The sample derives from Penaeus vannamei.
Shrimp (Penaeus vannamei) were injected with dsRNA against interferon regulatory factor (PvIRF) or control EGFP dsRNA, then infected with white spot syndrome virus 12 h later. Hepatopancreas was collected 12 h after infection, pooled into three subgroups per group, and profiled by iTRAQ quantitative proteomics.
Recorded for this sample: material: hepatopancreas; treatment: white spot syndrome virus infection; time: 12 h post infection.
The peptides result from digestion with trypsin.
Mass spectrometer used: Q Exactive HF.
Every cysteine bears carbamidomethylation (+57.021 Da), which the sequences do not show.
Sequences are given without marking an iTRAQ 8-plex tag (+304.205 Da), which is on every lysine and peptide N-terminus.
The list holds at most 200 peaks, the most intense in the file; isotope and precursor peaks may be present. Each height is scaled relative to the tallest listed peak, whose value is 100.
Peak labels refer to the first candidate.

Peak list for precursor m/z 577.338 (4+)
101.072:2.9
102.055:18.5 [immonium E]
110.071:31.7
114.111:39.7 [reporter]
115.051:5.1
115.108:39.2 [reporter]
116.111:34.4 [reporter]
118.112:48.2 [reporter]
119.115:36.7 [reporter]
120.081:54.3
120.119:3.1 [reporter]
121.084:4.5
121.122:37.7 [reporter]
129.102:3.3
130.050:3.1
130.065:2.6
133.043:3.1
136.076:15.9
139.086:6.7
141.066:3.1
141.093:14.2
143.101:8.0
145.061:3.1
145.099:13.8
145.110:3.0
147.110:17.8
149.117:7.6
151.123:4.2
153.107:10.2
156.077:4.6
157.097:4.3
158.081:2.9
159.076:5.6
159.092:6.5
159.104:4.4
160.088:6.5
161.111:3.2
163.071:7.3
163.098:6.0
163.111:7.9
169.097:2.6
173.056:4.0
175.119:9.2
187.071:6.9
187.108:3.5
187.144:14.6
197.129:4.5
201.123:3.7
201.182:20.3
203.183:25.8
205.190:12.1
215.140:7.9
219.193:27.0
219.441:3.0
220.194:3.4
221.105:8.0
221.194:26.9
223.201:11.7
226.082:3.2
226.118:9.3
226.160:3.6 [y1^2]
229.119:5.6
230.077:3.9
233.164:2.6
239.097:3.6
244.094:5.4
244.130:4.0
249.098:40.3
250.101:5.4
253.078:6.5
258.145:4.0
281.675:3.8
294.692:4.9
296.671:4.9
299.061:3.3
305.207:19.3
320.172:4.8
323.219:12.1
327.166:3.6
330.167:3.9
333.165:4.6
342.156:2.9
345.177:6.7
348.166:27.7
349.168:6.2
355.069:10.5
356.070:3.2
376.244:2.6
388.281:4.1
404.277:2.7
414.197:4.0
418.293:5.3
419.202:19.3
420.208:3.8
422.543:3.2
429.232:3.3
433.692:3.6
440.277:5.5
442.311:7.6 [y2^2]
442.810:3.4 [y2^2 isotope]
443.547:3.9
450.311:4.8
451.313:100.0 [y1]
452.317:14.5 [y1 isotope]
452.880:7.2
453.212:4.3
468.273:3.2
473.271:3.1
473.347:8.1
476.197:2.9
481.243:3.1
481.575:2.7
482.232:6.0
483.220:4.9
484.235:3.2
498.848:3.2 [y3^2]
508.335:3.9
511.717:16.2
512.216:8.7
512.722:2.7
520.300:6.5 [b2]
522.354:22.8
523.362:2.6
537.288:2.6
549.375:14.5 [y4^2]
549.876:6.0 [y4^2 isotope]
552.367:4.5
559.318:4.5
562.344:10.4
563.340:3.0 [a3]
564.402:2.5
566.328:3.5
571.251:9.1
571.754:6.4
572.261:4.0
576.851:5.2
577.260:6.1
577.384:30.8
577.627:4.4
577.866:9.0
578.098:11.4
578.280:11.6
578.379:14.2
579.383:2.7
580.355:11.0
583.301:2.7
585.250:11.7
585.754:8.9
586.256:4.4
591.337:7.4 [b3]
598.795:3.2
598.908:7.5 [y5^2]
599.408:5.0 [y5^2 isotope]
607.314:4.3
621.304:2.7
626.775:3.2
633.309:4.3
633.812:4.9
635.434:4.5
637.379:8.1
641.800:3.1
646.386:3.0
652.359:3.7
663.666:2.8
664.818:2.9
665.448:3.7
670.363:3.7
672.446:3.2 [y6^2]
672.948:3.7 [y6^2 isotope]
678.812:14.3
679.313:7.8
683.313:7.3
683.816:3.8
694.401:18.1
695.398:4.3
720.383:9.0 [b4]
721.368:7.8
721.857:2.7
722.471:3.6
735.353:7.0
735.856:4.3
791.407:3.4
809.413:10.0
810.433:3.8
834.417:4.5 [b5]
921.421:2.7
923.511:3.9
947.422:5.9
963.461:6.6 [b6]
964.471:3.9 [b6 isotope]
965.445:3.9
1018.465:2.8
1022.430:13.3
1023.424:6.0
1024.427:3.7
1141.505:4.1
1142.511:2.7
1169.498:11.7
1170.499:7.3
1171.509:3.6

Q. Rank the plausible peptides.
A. TNAENEFVTIKK (confidence 99%)